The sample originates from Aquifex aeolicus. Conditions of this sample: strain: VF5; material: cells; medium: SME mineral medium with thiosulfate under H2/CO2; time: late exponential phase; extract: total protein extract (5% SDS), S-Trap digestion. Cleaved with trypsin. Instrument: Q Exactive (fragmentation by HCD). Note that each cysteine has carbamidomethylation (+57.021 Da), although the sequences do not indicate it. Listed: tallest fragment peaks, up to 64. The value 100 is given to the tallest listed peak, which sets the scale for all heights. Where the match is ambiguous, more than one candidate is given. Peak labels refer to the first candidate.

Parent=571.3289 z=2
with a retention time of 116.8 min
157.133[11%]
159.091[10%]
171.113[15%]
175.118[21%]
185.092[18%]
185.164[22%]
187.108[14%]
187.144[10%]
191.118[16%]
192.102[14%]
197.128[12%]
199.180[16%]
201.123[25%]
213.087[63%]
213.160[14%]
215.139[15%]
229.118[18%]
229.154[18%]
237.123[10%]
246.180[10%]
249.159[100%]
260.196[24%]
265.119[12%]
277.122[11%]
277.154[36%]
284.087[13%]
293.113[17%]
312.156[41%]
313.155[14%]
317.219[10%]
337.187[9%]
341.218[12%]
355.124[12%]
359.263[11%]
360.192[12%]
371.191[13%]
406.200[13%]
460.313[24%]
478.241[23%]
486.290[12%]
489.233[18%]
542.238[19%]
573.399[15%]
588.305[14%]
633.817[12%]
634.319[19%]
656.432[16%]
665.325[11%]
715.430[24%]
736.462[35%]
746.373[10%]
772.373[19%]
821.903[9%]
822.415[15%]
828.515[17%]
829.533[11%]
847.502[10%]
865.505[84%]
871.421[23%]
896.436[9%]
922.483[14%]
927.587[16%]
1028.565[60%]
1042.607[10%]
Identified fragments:
249.159 a2
260.196 y2
277.154 b2
359.263 y3
406.200 b3
460.313 y4
573.399 y5
736.462 y6
847.502 y7-H2O
865.505 y7
1028.565 y8
Sequence: IYEYLTVLK
Conf.: 99%
Modifications: none
Calculated mass: 1140.6431 Da
Share of listed intensity explained: 33%
Source protein: CBS domain-containing protein (aq_040, O66456)